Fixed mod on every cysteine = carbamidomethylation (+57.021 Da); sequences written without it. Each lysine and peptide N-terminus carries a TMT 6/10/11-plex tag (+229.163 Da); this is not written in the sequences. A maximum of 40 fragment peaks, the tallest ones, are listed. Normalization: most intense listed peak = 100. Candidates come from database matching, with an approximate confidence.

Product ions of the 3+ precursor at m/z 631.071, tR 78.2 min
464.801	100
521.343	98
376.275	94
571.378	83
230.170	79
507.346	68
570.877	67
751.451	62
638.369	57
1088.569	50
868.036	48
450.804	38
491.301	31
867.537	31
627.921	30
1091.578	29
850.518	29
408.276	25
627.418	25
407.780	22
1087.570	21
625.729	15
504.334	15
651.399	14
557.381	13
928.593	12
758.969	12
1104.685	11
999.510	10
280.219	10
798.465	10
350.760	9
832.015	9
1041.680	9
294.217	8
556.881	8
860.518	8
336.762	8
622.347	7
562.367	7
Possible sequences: {"KLNNLVLFDK": "firm"}
Theoretical neutral mass: 1890.1911 Da
Intensity explained: 64%
Cleavages seen: 9 of 9
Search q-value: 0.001
Source protein: Small ribosomal subunit protein eS25 (RPS25, P62851)
Position in protein: 43-52
Species: Homo sapiens
Ions assigned: [(230.17, "tag ion"), (294.22, "b1++"), (350.76, "b2++"), (376.28, "y1+"), (407.78, "b3++"), (464.80, "b4++"), (491.30, "y2+"), (521.34, "b5++"), (562.37, "b6-NH3++"), (570.88, "b6++"), (571.38, "b6++ 13C"), (627.42, "b7++"), (627.92, "b7++ 13C"), (638.37, "y3+"), (751.45, "y4+"), (850.52, "y5+"), (928.59, "b4+"), (1041.68, "b5+")]

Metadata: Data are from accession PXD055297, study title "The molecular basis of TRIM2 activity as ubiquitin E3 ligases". Organisms in this study: Homo sapiens and Mus musculus. Conditions of this sample: method: TMT isobaric labelling, high pH reversed-phase fractionation, nanoLC-MS/MS DDA; fraction: fraction 7. Digestion of the proteins employed trypsin. Fragmentation | HCD.